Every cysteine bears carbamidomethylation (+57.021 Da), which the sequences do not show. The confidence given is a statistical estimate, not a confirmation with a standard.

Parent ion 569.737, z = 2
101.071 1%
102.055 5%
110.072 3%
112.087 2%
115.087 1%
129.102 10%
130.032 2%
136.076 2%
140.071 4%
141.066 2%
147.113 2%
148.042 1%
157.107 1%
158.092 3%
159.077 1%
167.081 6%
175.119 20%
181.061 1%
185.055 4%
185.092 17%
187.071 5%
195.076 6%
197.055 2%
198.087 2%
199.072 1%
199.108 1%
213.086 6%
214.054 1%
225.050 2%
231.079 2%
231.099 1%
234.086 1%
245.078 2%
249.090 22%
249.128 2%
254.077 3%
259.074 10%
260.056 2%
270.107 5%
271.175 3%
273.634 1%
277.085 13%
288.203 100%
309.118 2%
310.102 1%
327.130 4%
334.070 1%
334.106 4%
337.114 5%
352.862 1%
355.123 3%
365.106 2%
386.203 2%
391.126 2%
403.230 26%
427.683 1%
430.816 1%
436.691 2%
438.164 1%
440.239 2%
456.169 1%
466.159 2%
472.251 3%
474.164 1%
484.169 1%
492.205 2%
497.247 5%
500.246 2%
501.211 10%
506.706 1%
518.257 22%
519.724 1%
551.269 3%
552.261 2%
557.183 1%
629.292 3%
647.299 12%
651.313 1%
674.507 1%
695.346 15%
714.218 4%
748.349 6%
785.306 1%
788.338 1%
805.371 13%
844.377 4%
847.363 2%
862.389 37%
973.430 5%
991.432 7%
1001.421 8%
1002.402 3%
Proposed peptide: M(ox)ENCAQNQK, 95%
Modifications: oxidation on M1; Chemical formula: C42H71N15O18S2; Monoisotopic mass: 1137.4543 Da; Matched intensity: 25%; Bonds covered: 4 of 8; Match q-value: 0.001; Protein match: ATM interactor (ATMIN, O43313); Position in protein: 230-238; Protein's organism: Homo sapiens; Neutral mass: 1137.459 Da; Residues whose order the peaks leave open: C4-Q8
Assigned peaks: 862.389 y7 | 249.090 a2 | 277.085 b2 | 259.074 b2-H2O | 129.102 y1-H2O | 991.432 y8 | 748.349 y6 | 213.086 b2-CH4SO | 102.055 immonium E | 973.430 y8-H2O | 327.130 b3-CH4SO | 147.113 y1 | 391.126 b3 | 500.246 y4-NH3 | 101.071 immonium Q

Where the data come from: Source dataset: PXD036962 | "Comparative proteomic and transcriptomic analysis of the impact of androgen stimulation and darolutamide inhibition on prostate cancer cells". Sample from Homo sapiens. Recorded for this sample: strain: VCaP; material: prostate cancer cell line. Proteolysis: trypsin. Spectra from Q Exactive Plus, fragmentation method HCD.